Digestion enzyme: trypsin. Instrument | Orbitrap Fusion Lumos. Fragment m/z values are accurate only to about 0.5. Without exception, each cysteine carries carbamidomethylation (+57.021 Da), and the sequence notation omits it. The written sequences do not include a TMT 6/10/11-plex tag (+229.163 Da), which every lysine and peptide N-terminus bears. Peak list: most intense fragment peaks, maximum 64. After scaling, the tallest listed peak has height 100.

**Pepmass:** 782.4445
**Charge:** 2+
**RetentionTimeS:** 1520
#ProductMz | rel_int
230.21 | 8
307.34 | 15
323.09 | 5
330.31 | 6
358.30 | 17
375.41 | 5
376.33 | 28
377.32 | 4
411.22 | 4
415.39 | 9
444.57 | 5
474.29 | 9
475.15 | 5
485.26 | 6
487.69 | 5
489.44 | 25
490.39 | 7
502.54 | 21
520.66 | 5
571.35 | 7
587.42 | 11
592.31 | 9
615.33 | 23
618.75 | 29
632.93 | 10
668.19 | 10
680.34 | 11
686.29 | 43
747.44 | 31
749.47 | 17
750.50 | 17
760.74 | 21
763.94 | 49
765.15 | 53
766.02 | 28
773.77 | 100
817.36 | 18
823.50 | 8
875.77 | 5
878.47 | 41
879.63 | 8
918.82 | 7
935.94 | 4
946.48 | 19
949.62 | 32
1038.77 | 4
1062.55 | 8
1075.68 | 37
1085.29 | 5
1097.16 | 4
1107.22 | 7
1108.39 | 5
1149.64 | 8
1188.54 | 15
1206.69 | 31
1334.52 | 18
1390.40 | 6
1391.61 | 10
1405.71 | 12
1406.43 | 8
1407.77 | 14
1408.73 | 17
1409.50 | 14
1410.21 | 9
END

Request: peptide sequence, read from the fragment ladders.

The precursor has m/z 782.4445 and charge 2+, which gives a neutral mass of 1562.874 Da.

We read the y series from the C-terminus, starting from water plus a proton (19.018):
y1 376.33: +357.31 = K(+229.16)
y2 489.44: +113.11 = L/I
y4 747.44: +258.00 = a gap consistent with E + E
y5 878.47: +131.03 = M
y6 949.62: +71.15 = A
y7 1062.55: +112.93 = L/I
y8 1149.64: +87.09 = S
y9 1206.69: +57.05 = G
The last y ion falls 357.19 short of MH+, which corresponds to Q with the terminal +229.16

From a start of one proton (1.007), the b ions read from the N-terminal end:
b1 358.30: +357.29 = Q with the terminal +229.16
b2 415.39: +57.09 = G
b3 502.54: +87.15 = S
b4 615.33: +112.79 = L/I
b5 686.29: +70.96 = A
b6 817.36: +131.07 = M
b7 946.48: +129.12 = E
b8 1075.68: +129.20 = E
b9 1188.54: +112.86 = L/I
Going from the last b ion to the whole peptide (MH+ minus water): 357.33 = K(+229.16)

matched_peptide = QGSLAMEELK; calculated_mass = 1562.874 Da. The ladders do not distinguish L from I.

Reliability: very strong, 99%
Assignments: 773.77: prec-H2O(2+), 686.29: b(5), 878.47: y(5), 1075.68: b(8), 949.62: y(6), 1206.69: y(9), 747.44: y(4), 376.33: y(1), 489.44: y(2), 615.33: b(4), 502.54: b(3), 946.48: b(7), 817.36: b(6), 358.30: b(1), 1188.54: b(9), 587.42: a(4), 474.29: a(3), 415.39: b(2), 879.63: y(5) isotope, 1062.55: y(7), 1149.64: y(8), 490.39: y(2) isotope, 330.31: a(1), 485.26: b(3)-NH3, 377.32: y(1) isotope